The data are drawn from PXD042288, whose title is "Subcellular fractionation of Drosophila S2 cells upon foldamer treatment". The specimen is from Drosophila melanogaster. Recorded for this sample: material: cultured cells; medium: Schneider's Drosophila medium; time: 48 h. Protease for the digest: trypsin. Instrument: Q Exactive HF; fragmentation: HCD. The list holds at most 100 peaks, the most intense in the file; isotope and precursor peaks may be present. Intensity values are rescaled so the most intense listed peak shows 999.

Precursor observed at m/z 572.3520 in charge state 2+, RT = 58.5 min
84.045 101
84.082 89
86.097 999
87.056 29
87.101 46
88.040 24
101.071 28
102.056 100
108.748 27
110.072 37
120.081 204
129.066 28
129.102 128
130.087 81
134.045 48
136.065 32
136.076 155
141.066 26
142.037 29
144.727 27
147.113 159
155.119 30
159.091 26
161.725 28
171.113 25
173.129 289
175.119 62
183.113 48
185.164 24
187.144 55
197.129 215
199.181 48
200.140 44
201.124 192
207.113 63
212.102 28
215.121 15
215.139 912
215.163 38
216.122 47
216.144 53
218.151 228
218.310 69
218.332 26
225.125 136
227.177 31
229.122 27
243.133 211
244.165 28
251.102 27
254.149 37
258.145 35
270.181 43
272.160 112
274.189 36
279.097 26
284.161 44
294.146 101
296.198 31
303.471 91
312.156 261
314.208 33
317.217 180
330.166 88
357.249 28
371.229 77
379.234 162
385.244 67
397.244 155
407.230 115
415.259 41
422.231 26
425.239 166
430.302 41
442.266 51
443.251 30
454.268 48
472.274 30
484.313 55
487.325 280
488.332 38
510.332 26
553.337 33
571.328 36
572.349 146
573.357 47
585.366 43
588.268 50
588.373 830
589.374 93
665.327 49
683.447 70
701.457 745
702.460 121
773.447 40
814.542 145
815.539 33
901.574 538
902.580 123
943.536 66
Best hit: ELSLLTGLVAK
Certainty: 0.99
Competing matches: n/a
Modifications: none; Molecular formula: C52H94N12O16; Precursor mass error: -1.4 ppm; Intensity explained: 70%; Cleavages seen: 9 of 10; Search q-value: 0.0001; Neutral mass: 1142.689 Da; Order taken from the database: E1-L2
Fragment annotation:
y1	147.113
y2	218.151
y3	317.217
y4	430.302
y5	487.325
y5++	244.165
y6	588.373
y7	701.457
y8	814.542
y9	901.574
b2	243.133
b3	330.166
b4	443.251
y1-H2O	129.102
y1-NH3	130.087
y2-H2O	200.140
y2-NH3	201.124
y7-H2O	683.447
b2-H2O	225.125
b3-H2O	312.156
b4-H2O	425.239
a1	102.056
a2	215.139
a4	415.259
internal-GL	171.113
internal-LL-CO	199.181
internal-LL	227.177
internal-LTG-H2O	254.149
internal-GLV	270.181
internal-LTG	272.160
internal-LSL-H2O	296.198
internal-LSL	314.208
internal-TGLV	371.229
internal-LLTG	385.244
E-H2O immonium	84.045
K-NH3 immonium	84.082
L/I immonium	86.097
L/I immonium M+1	87.101
a2 M+1	216.144
y5 M+1	488.332
y6 M+1	589.374
y7 M+1	702.460
y8 M+1	815.539
y9 M+1	902.580